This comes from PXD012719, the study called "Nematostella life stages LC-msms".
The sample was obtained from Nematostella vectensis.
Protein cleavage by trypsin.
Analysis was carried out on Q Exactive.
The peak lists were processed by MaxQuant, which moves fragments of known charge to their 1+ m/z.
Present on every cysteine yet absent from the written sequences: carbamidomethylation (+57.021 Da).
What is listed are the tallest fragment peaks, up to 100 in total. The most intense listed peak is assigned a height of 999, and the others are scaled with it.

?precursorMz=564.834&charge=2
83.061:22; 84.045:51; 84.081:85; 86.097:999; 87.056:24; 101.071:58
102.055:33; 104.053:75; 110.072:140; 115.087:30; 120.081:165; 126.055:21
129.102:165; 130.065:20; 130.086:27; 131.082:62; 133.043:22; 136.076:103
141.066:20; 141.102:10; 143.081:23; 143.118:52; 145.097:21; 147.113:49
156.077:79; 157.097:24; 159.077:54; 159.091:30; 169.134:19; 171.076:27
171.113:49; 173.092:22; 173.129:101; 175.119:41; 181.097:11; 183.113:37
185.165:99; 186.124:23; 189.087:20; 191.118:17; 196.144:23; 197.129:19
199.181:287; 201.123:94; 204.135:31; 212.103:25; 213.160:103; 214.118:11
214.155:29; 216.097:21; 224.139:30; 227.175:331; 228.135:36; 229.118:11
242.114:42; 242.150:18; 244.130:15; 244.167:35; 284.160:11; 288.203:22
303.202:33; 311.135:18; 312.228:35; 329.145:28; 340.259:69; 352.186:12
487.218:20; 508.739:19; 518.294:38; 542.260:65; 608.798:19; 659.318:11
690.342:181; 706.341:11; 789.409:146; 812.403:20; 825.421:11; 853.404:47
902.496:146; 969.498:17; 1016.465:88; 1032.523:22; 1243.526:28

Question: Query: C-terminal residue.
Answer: K, lysine.

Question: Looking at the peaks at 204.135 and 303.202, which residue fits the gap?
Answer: Observed difference: 99.067. Matching residue: valine (V). Residue mass: 99.068.

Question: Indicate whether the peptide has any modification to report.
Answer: No modifications to list.

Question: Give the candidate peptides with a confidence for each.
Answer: {"ILLVGDSQVGK": "99%"}

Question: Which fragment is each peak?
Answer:
* 86.097 = imm L/I
* 227.175 = b2
* 199.181 = a2
* 690.342 = y7
* 129.102 = y1-H2O
* 902.496 = y9
* 789.409 = y8
* 213.160 = int(LV)
* 185.165 = int(LV-CO)
* 84.081 = imm K-NH3
* 340.259 = b3
* 101.071 = imm Q
* 84.045 = imm Q-NH3
* 147.113 = y1
* 518.294 = y5
* 228.135 = int(QV)
* 303.202 = y3
* 204.135 = y2
* 130.086 = y1-NH3
* 157.097 = int(VG)
* 186.124 = y2-H2O
* 216.097 = int(SQ)

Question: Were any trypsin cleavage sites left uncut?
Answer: There are none.

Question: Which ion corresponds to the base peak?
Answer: The annotation at m/z 86.097 is imm L/I, which stands for the immonium ion of leucine or isoleucine.

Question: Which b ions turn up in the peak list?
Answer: b2 and b3.

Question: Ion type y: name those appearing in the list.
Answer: y1, y2, y3, y5, y7, y8 and y9.